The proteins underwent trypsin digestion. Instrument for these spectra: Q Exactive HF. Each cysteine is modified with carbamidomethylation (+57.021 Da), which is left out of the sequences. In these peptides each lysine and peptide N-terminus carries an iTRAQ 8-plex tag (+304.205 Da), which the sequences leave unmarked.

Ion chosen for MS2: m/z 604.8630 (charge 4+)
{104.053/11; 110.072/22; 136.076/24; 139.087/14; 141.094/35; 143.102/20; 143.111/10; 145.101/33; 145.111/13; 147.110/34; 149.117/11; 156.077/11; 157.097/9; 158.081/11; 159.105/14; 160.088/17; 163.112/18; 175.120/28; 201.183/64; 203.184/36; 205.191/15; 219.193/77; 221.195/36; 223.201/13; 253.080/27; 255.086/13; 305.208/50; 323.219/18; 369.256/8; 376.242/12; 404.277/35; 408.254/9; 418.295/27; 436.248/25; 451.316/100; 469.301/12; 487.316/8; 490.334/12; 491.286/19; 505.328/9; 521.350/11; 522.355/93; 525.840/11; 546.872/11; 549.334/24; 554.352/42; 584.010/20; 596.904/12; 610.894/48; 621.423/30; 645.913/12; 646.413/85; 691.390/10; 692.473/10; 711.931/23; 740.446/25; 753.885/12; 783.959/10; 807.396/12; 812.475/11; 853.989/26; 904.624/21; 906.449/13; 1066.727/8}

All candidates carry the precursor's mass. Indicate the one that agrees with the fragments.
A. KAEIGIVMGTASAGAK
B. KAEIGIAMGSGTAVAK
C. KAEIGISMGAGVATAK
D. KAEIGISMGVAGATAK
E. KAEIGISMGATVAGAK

B = KAEIGIAMGSGTAVAK. Ion matches (b and y): 7 for A, 13 for B, 9 for C, 7 for D and 8 for E.

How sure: firm, 99%
Peak labels: 104.053 = immonium M; 369.256 = b1++; 451.316 = y1+; 469.301 = b3++; 505.328 = y2-NH3+; 522.355 = y2+; 525.840 = b4++; 554.352 = b5++; 610.894 = b6++; 621.423 = y3+; 646.413 = b7++; 711.931 = b8++; 740.446 = b9++; 783.959 = b10++; 812.475 = b11++; 853.989 = b12-H2O++